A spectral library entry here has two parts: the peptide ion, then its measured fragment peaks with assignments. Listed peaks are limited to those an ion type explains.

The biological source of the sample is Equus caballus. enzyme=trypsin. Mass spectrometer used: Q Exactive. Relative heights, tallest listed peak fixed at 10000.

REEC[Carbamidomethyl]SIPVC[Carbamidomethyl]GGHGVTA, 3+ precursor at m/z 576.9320
mz 102.055 intens 476 immonium E
mz 110.072 intens 3258 immonium H
mz 133.043 intens 1314 immonium C(cam)
mz 191.103 intens 3575 y2
mz 286.152 intens 852 b2
mz 309.131 intens 1101 int(GGHG)
mz 412.140 intens 1437 int(C[Carbamidomethyl]GGH)
mz 415.193 intens 2403 b3
mz 484.253 intens 1158 y5
mz 575.224 intens 1873 b4
mz 608.261 intens 2117 int(PVC[Carbamidomethyl]GGH)
mz 634.261 intens 4728 a5
mz 644.244 intens 5937 b5-H2O
mz 662.256 intens 10000 b5
mz 747.344 intens 7879 a6
mz 758.323 intens 2521 y8
mz 775.340 intens 4851 b6
mz 936.437 intens 992 y10-H2O
mz 954.444 intens 3527 y10
mz 971.467 intens 737 b8
P(correct): 0.99